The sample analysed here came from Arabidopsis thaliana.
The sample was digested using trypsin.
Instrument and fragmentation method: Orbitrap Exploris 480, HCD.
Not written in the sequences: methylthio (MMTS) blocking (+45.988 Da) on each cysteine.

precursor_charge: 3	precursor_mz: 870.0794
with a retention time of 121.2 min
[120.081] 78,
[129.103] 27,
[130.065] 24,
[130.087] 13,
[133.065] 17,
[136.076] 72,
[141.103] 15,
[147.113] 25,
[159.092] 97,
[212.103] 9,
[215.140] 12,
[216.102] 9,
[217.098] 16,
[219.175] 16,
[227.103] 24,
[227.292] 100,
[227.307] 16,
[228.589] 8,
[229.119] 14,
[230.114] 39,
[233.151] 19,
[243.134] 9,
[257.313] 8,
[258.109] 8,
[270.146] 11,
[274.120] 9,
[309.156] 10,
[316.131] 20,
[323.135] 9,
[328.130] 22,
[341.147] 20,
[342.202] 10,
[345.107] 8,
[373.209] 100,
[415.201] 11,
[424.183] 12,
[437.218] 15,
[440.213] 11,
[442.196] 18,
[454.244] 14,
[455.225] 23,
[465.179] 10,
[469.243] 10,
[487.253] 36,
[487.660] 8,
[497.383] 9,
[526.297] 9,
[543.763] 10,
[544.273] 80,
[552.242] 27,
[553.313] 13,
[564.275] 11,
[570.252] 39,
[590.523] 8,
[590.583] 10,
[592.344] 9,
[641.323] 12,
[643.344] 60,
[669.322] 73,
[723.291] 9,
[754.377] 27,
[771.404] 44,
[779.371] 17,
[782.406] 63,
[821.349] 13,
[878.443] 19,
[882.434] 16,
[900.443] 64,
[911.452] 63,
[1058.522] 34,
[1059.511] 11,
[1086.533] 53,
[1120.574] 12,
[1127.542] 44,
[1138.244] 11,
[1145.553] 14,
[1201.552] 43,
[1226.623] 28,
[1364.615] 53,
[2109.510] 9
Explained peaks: immonium F 120.081 | y1-H2O+ 129.103 | y1-NH3+ 130.087 | immonium Y 136.076 | y1+ 147.113 | immonium W 159.092 | int. NP 212.103 | int. LE-CO 215.140 | int. PE 227.103 | int. QT 230.114 | int. LE 243.134 | int. EQ 258.109 | int. WE 316.131 | b3-H2O+ 323.135 | b3+ 341.147 | int. VLE 342.202 | y3+ 373.209 | b4-H2O+ 424.183 | b4+ 442.196 | int. PQTQ 455.225 | int. YDW 465.179 | y4-H2O+ 469.243 | y4+ 487.253 | y9++ 543.763 | y5+ 544.273 | b5-H2O+ 552.242 | b5+ 570.252 | a6+ 641.323 | y6+ 643.344 | b6+ 669.322 | y7-NH3+ 754.377 | y7+ 771.404 | b7+ 782.406 | y8-H2O+ 882.434 | y8+ 900.443 | b8+ 911.452 | b9+ 1058.522 | y9+ 1086.533 | b10-H2O+ 1127.542 | b10+ 1145.553 | y10+ 1201.552 | b11-H2O+ 1226.623 | y11+ 1364.615
Leading candidate: DPQTQVLEFSVYDWEQVGNPEK
P(correct): 0.99
Mods: none
Monoisotopic mass: 2607.2129 Da
Cleavages seen: 18 of 21
Observed mass: 2607.216 Da
Order not shown by the fragments: D1-Q3, P20-E21